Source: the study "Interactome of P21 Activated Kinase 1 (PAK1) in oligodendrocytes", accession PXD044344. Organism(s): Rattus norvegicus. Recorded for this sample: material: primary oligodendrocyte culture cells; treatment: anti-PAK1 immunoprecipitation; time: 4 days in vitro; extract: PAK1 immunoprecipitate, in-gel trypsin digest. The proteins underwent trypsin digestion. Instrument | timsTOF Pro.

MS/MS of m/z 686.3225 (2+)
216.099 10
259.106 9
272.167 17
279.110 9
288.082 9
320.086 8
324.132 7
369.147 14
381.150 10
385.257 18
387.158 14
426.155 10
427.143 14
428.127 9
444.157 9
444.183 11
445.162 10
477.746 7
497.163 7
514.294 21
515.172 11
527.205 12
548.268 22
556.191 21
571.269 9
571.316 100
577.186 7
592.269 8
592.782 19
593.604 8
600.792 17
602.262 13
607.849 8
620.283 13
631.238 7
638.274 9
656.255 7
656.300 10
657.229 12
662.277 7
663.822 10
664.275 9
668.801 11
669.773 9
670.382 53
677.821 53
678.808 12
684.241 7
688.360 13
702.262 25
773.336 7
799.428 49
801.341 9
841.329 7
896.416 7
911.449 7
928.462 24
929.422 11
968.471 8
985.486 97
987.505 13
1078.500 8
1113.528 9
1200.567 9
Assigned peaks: y2 +PR 272.17; y3 +L 385.26; y4 +E 514.29; y5 +G 571.32; y6 +V 670.38; y7 +E 799.43; y8 +E 928.46; y9 +G 985.49; y10 +Q 1113.53; y11 +S 1200.57; y11²⁺ 600.79; b3 +[Carbamidomethyl]-GGS 259.11; b4 +Q 387.16; b5 +G 444.18; b7 +EE 702.26; b8 +V 801.34; y8-NH3 911.45; y9-NH3 968.47; y10-H2O²⁺ 548.27; y11-NH3²⁺ 592.27; b4-H2O 369.15; b6-NH3 556.19; b7-H2O 684.24; b9-NH3 841.33; a8 773.34; prec-NH3²⁺ 677.82
Peptide: [Carbamidomethyl]-GGSQGEEVGELPR (moderate)